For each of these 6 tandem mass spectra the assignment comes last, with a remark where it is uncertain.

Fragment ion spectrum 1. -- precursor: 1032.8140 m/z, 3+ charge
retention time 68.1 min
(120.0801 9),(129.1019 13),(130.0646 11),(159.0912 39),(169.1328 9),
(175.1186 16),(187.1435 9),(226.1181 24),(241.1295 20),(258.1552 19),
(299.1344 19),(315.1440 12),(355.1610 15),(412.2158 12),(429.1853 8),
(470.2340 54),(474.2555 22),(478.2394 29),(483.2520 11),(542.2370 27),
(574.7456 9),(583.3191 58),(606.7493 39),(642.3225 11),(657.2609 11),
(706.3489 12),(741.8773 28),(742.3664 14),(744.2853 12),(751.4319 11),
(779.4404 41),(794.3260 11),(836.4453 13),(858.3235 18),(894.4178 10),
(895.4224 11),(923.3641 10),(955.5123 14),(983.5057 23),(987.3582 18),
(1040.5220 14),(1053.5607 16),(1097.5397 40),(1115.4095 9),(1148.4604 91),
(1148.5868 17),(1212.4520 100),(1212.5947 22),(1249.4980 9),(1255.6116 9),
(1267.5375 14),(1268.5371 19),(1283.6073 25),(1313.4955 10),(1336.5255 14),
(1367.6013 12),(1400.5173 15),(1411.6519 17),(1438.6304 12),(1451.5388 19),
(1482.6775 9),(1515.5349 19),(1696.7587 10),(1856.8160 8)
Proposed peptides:
- TRPDLPVGFGGWQAVDSTPQENSDGM[+15.9949]YR, 0.90
Order not fixed by the main ion series: T1-R2, P3-D4, P6-V7, G8-W12, V15-T18, P19-N22, G25-Y27
What each peak is:
* 120.0801 = F immonium
* 159.0912 = W immonium
* 175.1186 = y1+
* 241.1295 = b2-NH3+
* 258.1552 = b2+
* 355.1610 = PQE internal
* 429.1853 = GGWQ internal
* 470.2340 = b4+
* 478.2394 = y4-CH4SO+
* 542.2370 = y4+
* 574.7456 = y10-CH4SO++
* 583.3191 = b5+
* 606.7493 = y10++
* 642.3225 = b12++
* 657.2609 = y5+
* 706.3489 = b13++
* 741.8773 = b14++
* 744.2853 = y6+
* 779.4404 = b7+

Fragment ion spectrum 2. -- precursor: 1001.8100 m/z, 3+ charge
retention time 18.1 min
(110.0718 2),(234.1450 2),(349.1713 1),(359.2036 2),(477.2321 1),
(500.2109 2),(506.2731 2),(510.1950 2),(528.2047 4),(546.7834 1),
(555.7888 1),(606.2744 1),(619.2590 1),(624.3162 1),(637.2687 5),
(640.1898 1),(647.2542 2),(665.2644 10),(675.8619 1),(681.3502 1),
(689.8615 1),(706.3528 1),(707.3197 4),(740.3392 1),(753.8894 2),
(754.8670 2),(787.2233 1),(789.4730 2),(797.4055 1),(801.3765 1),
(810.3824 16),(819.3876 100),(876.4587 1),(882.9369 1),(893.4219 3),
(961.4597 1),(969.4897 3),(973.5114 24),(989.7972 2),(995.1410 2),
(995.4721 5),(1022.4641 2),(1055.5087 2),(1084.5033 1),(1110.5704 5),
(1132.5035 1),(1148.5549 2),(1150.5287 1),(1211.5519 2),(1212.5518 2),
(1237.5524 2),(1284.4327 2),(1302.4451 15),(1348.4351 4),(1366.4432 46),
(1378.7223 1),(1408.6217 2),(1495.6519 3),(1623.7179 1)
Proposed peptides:
- SRGSESGIFTN[+0.9840]TKESSSHHPGIAEFPSR, 0.80
- SRGSESGIFTNTKESSSHHPGIAEFPSR as its M+1 isotope, 0.10
What each peak is, taking the likeliest candidate:
* 110.0718 = H immonium
* 359.2036 = y3+
* 477.2321 = IFTN[+0.9840] internal
* 500.2109 = b5-NH3+
* 506.2731 = y4+
* 546.7834 = y10-H2O++
* 555.7888 = y10++
* 624.3162 = y11++
* 706.3528 = y6+
* 754.8670 = y14++
* 810.3824 = y15-H2O++
* 819.3876 = y15++
* 876.4587 = y8+
* 973.5114 = y9+
* 1110.5704 = y10+

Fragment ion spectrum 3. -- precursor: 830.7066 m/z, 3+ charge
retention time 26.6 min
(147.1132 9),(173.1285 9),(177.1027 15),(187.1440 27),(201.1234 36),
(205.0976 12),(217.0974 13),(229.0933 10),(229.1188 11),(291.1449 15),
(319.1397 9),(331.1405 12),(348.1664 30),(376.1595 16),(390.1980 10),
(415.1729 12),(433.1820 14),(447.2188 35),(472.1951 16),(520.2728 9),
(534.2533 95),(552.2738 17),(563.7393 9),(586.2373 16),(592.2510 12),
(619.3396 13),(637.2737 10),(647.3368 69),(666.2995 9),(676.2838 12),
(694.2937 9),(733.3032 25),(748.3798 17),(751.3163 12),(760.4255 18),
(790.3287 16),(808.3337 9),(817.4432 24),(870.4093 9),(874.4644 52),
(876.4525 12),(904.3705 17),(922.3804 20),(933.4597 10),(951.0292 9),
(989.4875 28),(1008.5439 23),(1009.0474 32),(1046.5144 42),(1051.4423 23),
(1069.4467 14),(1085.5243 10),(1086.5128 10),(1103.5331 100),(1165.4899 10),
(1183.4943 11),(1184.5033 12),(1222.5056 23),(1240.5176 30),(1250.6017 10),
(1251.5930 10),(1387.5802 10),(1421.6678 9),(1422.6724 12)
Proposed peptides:
- GGGGFGGGGFGGGFGGGFGGDGGLLSGNEK, 0.99
Order not fixed by the main ion series: G7-F10, N28-E29
What each peak is:
* 147.1132 = y1+
* 173.1285 = LS-CO internal
* 177.1027 = GF-CO internal
* 201.1234 = LS internal
* 205.0976 = GF internal
* 229.0933 = b4+
* 319.1397 = GGGF internal
* 348.1664 = a5+
* 376.1595 = b5+
* 390.1980 = y3+
* 415.1729 = b6-H2O+
* 433.1820 = b6+
* 447.2188 = y4+
* 472.1951 = b7-H2O+
* 534.2533 = y5+
* 552.2738 = y12++
* 586.2373 = b9-H2O+
* 647.3368 = y6+
* 733.3032 = b10-H2O+
* 751.3163 = b10+
* 760.4255 = y7+
* 790.3287 = b11-H2O+
* 808.3337 = b11+
* 817.4432 = y8+
* 870.4093 = y20++
* 874.4644 = y9+
* 904.3705 = b13-H2O+
* 922.3804 = b13+
* 989.4875 = y10+
* 1046.5144 = y11+
* 1051.4423 = b14-H2O+
* 1069.4467 = b14+
* 1085.5243 = y12-H2O+
* 1086.5128 = y12-NH3+
* 1103.5331 = y12+
* 1165.4899 = b16-H2O+
* 1183.4943 = b16+
* 1184.5033 = b16+ isotope
* 1222.5056 = b17-H2O+
* 1240.5176 = b17+
* 1250.6017 = y13+
* 1387.5802 = b18+
* 1421.6678 = y16+
* 1422.6724 = y16+ isotope

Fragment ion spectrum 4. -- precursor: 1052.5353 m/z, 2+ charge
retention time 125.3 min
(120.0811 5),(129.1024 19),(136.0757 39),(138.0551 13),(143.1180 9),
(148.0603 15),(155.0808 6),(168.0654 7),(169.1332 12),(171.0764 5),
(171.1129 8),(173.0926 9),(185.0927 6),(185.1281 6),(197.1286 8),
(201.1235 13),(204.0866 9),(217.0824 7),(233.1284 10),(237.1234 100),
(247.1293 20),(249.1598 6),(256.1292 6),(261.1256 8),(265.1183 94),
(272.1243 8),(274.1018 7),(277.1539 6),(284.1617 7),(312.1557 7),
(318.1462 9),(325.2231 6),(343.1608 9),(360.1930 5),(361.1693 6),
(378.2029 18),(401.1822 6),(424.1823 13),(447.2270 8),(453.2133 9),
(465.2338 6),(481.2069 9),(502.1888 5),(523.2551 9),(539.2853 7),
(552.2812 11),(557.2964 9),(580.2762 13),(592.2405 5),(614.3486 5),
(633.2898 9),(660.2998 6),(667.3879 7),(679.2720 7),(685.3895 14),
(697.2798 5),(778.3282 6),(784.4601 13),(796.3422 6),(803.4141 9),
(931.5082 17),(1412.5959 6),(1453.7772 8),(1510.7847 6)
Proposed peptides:
- TYLSEGPYYVKPVSTTAVE, 0.99
Order not fixed by the main ion series: T1-Y2, G6-V10, P12-A17
What each peak is:
* 136.0757 = Y immonium
* 143.1180 = AV-CO internal
* 148.0603 = y1+
* 155.0808 = GP internal
* 169.1332 = PV-CO internal
* 171.1129 = AV internal
* 173.0926 = TA internal
* 197.1286 = PV internal
* 201.1235 = LS internal
* 217.0824 = SE internal
* 233.1284 = PY-CO internal
* 237.1234 = a2+
* 247.1293 = y2+
* 249.1598 = YL-CO internal
* 261.1256 = PY internal
* 265.1183 = b2+
* 274.1018 = SEG internal
* 277.1539 = YL internal
* 284.1617 = PVS internal
* 318.1462 = GPY internal
* 325.2231 = VKP internal
* 360.1930 = b3-H2O+
* 361.1693 = STTA internal
* 378.2029 = b3+
* 447.2270 = b4-H2O+
* 465.2338 = b4+
* 481.2069 = GPYY internal
* 523.2551 = PYYV internal
* 557.2964 = PVSTTA internal
* 633.2898 = b6-H2O+
* 803.4141 = y8+
* 931.5082 = y9+
* 1510.7847 = y14+

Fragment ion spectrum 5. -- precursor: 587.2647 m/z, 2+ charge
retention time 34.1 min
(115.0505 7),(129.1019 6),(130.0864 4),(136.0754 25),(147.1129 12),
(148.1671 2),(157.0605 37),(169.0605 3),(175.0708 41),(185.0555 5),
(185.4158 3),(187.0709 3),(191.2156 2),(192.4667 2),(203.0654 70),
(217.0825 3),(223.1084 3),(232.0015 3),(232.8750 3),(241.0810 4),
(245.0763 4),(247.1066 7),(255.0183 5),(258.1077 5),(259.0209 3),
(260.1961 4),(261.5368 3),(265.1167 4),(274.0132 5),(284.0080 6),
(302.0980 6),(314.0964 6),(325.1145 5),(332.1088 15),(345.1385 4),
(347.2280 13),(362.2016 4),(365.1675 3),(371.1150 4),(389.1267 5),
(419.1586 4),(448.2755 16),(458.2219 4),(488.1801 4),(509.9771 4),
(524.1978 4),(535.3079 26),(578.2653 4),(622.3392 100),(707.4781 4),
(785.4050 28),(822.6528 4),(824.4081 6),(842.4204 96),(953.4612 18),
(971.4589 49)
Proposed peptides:
- SDEGYSSTSIK, 0.99
Order not fixed by the main ion series: S1-D2
What each peak is:
* 129.1019 = y1-H2O+
* 130.0864 = y1-NH3+
* 136.0754 = Y immonium
* 147.1129 = y1+
* 169.0605 = EG-H2O internal
* 175.0708 = a2+
* 185.0555 = b2-H2O+
* 187.0709 = EG internal
* 203.0654 = b2+
* 217.0825 = DE-CO internal
* 245.0763 = DE internal
* 260.1961 = y2+
* 302.0980 = DEG internal
* 314.0964 = b3-H2O+
* 332.1088 = b3+
* 347.2280 = y3+
* 371.1150 = b4-H2O+
* 389.1267 = b4+
* 448.2755 = y4+
* 535.3079 = y5+
* 578.2653 = precursor-H2O++
* 622.3392 = y6+
* 785.4050 = y7+
* 824.4081 = y8-H2O+
* 842.4204 = y8+
* 953.4612 = y9-H2O+
* 971.4589 = y9+

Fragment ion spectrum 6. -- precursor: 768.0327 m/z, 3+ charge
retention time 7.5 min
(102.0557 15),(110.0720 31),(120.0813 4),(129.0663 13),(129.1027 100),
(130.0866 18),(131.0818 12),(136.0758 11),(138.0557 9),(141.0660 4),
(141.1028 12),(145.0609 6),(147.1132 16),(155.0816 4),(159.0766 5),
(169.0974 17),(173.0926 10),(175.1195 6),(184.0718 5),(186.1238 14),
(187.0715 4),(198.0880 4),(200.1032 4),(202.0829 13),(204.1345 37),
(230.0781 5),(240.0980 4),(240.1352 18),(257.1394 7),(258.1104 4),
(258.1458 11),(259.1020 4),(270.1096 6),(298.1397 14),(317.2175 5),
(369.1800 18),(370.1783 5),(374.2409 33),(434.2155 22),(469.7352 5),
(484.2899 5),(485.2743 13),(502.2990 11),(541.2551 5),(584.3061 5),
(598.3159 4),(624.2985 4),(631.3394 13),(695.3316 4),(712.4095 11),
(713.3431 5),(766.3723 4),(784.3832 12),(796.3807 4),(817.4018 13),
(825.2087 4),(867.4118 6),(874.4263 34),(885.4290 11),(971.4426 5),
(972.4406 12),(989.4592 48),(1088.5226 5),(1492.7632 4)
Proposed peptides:
- ASEKPAEATAGSGGVN[+0.9840]GGEEQGLGK, 0.99
Order not fixed by the main ion series: A1-S2, E3-P5, A10-G14, G18-E19
What each peak is:
* 102.0557 = E immonium
* 129.0663 = AG internal
* 129.1027 = y1-H2O+
* 130.0866 = y1-NH3+
* 131.0818 = a2+
* 141.0660 = b2-H2O+
* 141.1028 = PA-CO internal
* 145.0609 = GS internal
* 147.1132 = y1+
* 155.0816 = AT-H2O internal
* 159.0766 = b2+
* 169.0974 = PA internal
* 173.0926 = AT internal
* 184.0718 = GSG-H2O internal
* 186.1238 = y2-H2O+
* 187.0715 = GE internal
* 202.0829 = GSG internal
* 204.1345 = y2+
* 230.0781 = N[+0.9840]GG internal
* 240.0980 = EQ-H2O internal
* 240.1352 = EK-H2O internal
* 257.1394 = b5++
* 258.1104 = EQ internal
* 258.1458 = EK internal
* 259.1020 = GSGG internal
* 270.1096 = b3-H2O+
* 298.1397 = PAE internal
* 317.2175 = y3+
* 369.1800 = PAEA internal
* 374.2409 = y4+
* 434.2155 = b9-H2O++
* 469.7352 = b10-H2O++
* 485.2743 = y5-NH3+
* 502.2990 = y5+
* 584.3061 = b6+
* 631.3394 = y6+
* 695.3316 = b7-H2O+
* 713.3431 = b7+
* 766.3723 = b8-H2O+
* 784.3832 = b8+
* 817.4018 = y8+
* 867.4118 = b9-H2O+
* 874.4263 = y9+
* 885.4290 = b9+
* 971.4426 = y10-H2O+
* 972.4406 = y10-NH3+
* 989.4592 = y10+
* 1088.5226 = y11+

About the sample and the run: Origin (species): Homo sapiens. Dissociation method: HCD.